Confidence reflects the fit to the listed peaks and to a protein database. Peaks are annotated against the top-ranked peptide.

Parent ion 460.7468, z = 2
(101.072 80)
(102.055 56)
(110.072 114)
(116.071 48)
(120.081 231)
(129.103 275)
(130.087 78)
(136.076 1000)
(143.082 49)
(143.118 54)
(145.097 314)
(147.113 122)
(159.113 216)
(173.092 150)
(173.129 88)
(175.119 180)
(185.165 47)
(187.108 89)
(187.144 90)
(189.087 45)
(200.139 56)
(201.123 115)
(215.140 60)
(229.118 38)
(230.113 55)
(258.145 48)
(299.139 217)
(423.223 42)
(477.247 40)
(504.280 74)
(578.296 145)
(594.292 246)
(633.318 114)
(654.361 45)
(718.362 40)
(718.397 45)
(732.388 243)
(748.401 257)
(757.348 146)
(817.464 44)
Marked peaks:
129.103 y1-H2O+
130.087 y1-NH3+
145.097 a2+
147.113 y1+
173.092 b2+
187.108 y2-NH3+
230.113 b3+
477.247 y4+
578.296 y5+
748.401 y7+
Proposed peptides:
  TAGITC[Carbamidomethyl]LGK, 0.99
Mods: carbamidomethylation on C6
Calculated mass: 919.4797 Da
Precursor mass error: -0.7 ppm
Cleavages seen: 5 of 8
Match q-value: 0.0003
From protein: Guanine nucleotide-binding beta subunit-like protein (Tb11.02.2510, Q385S8)
Neutral mass: 919.479 Da

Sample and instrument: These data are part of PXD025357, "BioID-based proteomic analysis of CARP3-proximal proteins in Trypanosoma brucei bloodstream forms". Source species: Trypanosoma brucei. Experimental condition: material: cells; time: bloodstream form. The protein sample was treated with trypsin for digestion. Recorded on Q Exactive. Multiply charged fragments may be listed at their singly charged m/z, since the data were charge-deconvoluted.